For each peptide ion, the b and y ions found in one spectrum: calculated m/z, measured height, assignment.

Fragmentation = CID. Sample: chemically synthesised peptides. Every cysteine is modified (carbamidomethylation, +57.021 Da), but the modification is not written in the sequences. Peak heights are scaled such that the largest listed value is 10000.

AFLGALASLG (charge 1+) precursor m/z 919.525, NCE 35
460.277, 1471 y(5)
531.314, 1765 y(6)
573.340, 1323 b(6)
588.335, 883 y(7)
644.377, 4558 b(7)
701.419, 2942 y(8)
731.409, 3235 b(8)
844.493, 10000 b(9)

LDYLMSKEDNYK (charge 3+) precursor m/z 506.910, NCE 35
229.118, 800 b(2)
392.182, 300 b(3)
398.695, 100 y(6)++
424.219, 200 y(3)
442.211, 500 y(7)++
539.246, 100 y(4)
564.274, 800 y(9)++
636.306, 200 b(5)
645.805, 10000 y(10)++
668.289, 300 y(5)
703.319, 5498 y(11)++
883.416, 100 y(7)

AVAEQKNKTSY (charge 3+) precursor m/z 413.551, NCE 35
171.113, 700 b(2)
434.730, 100 y(7)++
499.251, 200 b(5)
534.770, 10000 y(9)++
584.304, 400 y(10)++

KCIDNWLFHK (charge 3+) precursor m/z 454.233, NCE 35
147.113, 933 y(1)
201.612, 667 b(3)++
216.124, 533 y(3)++
259.126, 533 b(4)++
272.666, 1333 y(4)++
284.172, 1200 y(2)
289.133, 667 b(2)
316.147, 400 b(5)++
365.705, 1466 y(5)++
402.217, 800 b(3)
409.187, 2134 b(6)++
422.727, 6001 y(6)++
431.240, 9468 y(3)
465.729, 267 b(7)++
480.240, 533 y(7)++
517.244, 3333 b(4)
536.782, 667 y(8)++
539.263, 1067 b(8)++
544.324, 7334 y(4)
607.792, 3201 b(9)++
616.798, 10000 y(9)++
631.287, 3867 b(5)
730.404, 533 y(5)
817.366, 2534 b(6)
844.446, 267 y(6)
959.473, 533 y(7)
1077.519, 133 b(8)

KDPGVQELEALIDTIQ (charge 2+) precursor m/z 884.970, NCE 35
260.160, 417 y(2)
361.208, 417 y(3)
476.235, 1666 y(4)
497.272, 2222 b(5)
498.753, 139 b(9)++
589.319, 1666 y(5)
590.814, 695 b(11)++
625.330, 1945 b(6)
647.356, 1389 b(12)++
702.403, 1389 y(6)
704.870, 1111 b(13)++
754.373, 1945 b(7)
755.393, 10000 b(14)++
773.440, 1389 y(7)
811.935, 6387 b(15)++
867.457, 3611 b(8)
902.483, 555 y(8)
996.500, 3611 b(9)
1015.567, 555 y(9)
1067.537, 3057 b(10)
1144.610, 555 y(10)
1180.621, 5557 b(11)
1272.668, 1111 y(11)
1293.705, 7363 b(12)
1408.732, 1666 b(13)
1509.780, 1805 b(14)
1525.811, 1528 y(14)
1622.864, 1666 b(15)

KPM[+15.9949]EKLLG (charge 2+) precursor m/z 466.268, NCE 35
189.123, 1600 y(2)
226.155, 700 b(2)
302.207, 300 y(3)
372.210, 1600 b(6)++
373.190, 200 b(3)
402.220, 3201 y(7)++
428.752, 10000 b(7)++
430.302, 400 y(4)
502.233, 500 b(4)
559.345, 400 y(5)
630.328, 2000 b(5)
706.380, 500 y(6)
743.412, 2300 b(6)
803.433, 1899 y(7)

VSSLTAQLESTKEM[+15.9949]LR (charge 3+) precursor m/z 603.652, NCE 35
187.108, 435 b(2)
387.224, 145 b(4)
440.731, 724 y(7)++
488.271, 290 b(5)
505.253, 435 y(8)++
559.309, 1014 b(6)
561.795, 145 y(9)++
564.281, 290 y(4)
625.824, 724 y(10)++
661.343, 2029 y(11)++
711.867, 4492 y(12)++
768.409, 1449 y(13)++
811.925, 10000 y(14)++
817.919, 435 b(15)++
855.441, 3188 y(15)++

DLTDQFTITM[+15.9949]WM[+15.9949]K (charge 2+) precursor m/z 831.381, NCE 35
294.148, 300 y(2)
330.166, 400 b(3)
445.193, 400 b(4)
480.228, 1801 y(3)
545.259, 200 y(8)++
573.251, 1000 b(5)
609.288, 400 y(9)++
627.263, 2500 y(4)
666.802, 600 y(10)++
717.326, 2400 y(11)++
720.320, 2000 b(6)
728.311, 10000 y(5)
773.868, 200 y(12)++
821.368, 1300 b(7)
841.395, 1400 y(6)
934.452, 2400 b(8)
942.442, 5298 y(7)
1035.499, 900 b(9)
1089.511, 3401 y(8)
1182.535, 900 b(10)
1217.569, 800 y(9)
1332.596, 900 y(10)
1368.614, 400 b(11)
1433.644, 200 y(11)
1515.649, 700 b(12)

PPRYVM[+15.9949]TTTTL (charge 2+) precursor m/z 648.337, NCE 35
233.150, 1200 y(2)
334.197, 800 y(3)
351.214, 1200 b(3)
380.694, 800 b(6)++
431.218, 1600 b(7)++
435.245, 400 y(4)
481.742, 3201 b(8)++
514.277, 3601 b(4)
532.266, 4800 b(9)++
536.293, 1200 y(5)
551.284, 2400 y(9)++
582.790, 10000 b(10)++
599.810, 2400 y(10)++
613.346, 2400 b(5)
683.328, 400 y(6)
760.381, 2800 b(6)
861.429, 1200 b(7)
945.460, 800 y(8)
962.476, 2400 b(8)
1063.524, 2400 b(9)
1198.614, 800 y(10)